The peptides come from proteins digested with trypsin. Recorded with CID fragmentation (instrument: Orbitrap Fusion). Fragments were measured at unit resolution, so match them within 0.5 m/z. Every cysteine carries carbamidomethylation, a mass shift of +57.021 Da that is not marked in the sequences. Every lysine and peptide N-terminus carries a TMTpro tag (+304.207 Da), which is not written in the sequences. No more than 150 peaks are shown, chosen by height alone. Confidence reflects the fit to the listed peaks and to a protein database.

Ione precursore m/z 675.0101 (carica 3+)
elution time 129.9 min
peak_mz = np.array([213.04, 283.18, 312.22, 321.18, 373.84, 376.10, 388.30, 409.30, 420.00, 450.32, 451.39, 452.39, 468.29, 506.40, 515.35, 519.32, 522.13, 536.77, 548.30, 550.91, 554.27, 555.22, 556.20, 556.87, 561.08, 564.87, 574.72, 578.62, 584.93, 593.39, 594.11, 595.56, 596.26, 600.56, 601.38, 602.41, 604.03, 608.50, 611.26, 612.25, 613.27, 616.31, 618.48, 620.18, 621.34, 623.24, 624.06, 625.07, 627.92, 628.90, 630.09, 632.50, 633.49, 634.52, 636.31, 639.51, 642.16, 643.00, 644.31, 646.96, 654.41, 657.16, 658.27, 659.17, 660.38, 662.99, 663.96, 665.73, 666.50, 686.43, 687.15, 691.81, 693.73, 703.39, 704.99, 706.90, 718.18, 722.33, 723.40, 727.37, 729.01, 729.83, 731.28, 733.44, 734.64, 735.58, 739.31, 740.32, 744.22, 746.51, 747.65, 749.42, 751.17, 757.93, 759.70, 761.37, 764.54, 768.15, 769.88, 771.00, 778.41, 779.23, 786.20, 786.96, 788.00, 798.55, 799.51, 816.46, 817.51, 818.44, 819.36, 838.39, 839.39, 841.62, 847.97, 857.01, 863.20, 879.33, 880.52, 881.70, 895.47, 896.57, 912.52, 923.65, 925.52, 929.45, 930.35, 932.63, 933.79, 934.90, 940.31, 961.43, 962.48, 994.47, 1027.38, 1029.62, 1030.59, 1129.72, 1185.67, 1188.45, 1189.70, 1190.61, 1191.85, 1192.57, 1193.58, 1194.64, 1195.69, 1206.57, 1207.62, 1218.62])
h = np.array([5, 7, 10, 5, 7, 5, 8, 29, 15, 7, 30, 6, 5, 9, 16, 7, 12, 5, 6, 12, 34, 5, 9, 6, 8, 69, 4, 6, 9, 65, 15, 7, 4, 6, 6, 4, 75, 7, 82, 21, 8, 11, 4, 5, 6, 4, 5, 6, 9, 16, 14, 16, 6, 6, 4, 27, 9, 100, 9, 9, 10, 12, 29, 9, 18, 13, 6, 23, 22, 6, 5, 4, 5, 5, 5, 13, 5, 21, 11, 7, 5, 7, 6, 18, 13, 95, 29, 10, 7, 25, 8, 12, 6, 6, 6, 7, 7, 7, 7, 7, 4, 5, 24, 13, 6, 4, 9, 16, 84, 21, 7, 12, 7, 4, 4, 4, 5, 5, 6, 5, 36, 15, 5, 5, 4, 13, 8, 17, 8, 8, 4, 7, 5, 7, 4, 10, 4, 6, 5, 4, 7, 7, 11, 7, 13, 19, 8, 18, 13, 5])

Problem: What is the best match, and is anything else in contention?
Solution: VDINAPDVGVQGPDWH (99%)

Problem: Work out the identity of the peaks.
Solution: 643.00 (b10++), 735.58 (b12++), 817.51 (b5), 611.26 (y5), 604.03 (y11++), 564.87 (b8++), 593.39 (b9++), 895.47 (y8), 554.27 (y4), 739.31 (y6), 639.51 (y12++), 746.51 (b4), 612.25 (y5 iso1), 818.44 (b5 iso1), 722.33 (y6-NH3), 1206.57 (y11), 632.50 (b3), 706.90 (b11++), 1207.62 (y11 iso1), 838.39 (y7), 723.40 (y6-NH3 iso1), 740.32 (y6 iso1), 1029.62 (b7), 799.51 (b5-H2O), 747.65 (b4 iso1), 839.39 (y7 iso1), 519.32 (b2), 994.47 (y9), 633.49 (b3 iso1), 1185.67 (b9), 1030.59 (b7 iso1)